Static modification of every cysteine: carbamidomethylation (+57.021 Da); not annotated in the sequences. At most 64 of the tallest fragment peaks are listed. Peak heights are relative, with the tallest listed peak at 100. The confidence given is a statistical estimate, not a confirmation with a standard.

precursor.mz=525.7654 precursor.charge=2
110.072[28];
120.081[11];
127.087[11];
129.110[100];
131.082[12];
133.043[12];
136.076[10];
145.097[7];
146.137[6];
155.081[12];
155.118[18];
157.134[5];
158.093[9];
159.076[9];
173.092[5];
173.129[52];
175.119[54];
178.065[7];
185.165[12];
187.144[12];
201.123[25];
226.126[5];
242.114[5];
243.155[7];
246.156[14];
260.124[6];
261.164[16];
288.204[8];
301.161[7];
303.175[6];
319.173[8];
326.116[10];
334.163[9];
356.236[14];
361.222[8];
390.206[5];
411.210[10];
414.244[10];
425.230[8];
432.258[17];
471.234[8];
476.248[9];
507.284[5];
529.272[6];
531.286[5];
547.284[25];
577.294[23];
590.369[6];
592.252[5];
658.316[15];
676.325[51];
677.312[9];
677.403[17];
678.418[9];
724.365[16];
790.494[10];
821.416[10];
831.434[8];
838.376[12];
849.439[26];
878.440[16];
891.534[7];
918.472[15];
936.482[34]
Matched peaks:
y_1 +R 175.119
y_3 +SV 361.222
y_4 +D 476.248
y_5 +T 577.294
y_6 +F 724.365
y_7 +P 821.416
y_7^2 411.210
y_8 +G 878.440
b_2 +AT 173.092
y_1-17 158.093
b_2-18 155.081
a_2 145.097
imm(F) 120.081
Candidate sequences:
1. ATGPFTDSVR, 99%
Calculated mass: 1049.5142 Da | Precursor error: +2.0 ppm | Intensity explained: 20% | Cleavages seen: 7 of 9 | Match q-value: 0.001 | Protein's organism: Homo sapiens | Cleavage: one end was not made by the enzyme | Order taken from the database: A1-T2, S8-V9

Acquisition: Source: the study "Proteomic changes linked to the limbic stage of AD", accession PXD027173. The sample comes from Homo sapiens. Protease: trypsin. These are HCD spectra acquired on Q Exactive HF.